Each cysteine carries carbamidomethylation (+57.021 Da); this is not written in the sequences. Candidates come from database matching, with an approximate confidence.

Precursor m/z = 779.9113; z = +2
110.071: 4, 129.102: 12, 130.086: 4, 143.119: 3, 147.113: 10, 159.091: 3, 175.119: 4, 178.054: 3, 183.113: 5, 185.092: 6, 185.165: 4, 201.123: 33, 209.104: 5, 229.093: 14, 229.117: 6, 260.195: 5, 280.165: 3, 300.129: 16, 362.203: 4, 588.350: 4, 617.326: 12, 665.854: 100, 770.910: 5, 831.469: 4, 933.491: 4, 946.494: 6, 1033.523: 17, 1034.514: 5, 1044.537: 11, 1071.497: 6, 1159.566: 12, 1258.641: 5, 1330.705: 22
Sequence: EVPSISDKDAWALK
Est. probability: 0.99
Competing matches: none
Chemical formula: C70H111N17O23
Calculated monoisotopic mass: 1557.8039 Da
Bond coverage: 8 of 13
Protein's organism: Amycolatopsis mediterranei
Observed mass: 1557.808 Da
Order not shown by the fragments: E1-V2, S4-I5, K8-D9, A10-A12
Peak identities:
110.071: 4 [unknown], 129.102: 12 [y1-H2O], 130.086: 4 [y1-NH3], 143.119: 3 [unknown], 147.113: 10 [y1], 159.091: 3 [imm(W)], 175.119: 4 [unknown], 178.054: 3 [unknown], 183.113: 5 [unknown], 185.092: 6 [internal PS], 185.165: 4 [unknown], 201.123: 33 [a2], 209.104: 5 [unknown], 229.093: 14 [unknown], 229.117: 6 [b2], 260.195: 5 [y2], 280.165: 3 [unknown], 300.129: 16 [unknown], 362.203: 4 [unknown], 588.350: 4 [y5], 617.326: 12 [y11²⁺], 665.854: 100 [y12²⁺], 770.910: 5 [prec-H2O²⁺], 831.469: 4 [y7], 933.491: 4 [unknown], 946.494: 6 [y8], 1033.523: 17 [y9], 1034.514: 5 [unknown], 1044.537: 11 [unknown], 1071.497: 6 [unknown], 1159.566: 12 [unknown], 1258.641: 5 [unknown], 1330.705: 22 [y12]

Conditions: Biological source: Amycolatopsis mediterranei S699. Conditions of this sample: material: cells. The protein sample was treated with trypsin for digestion. The data come from Q Exactive.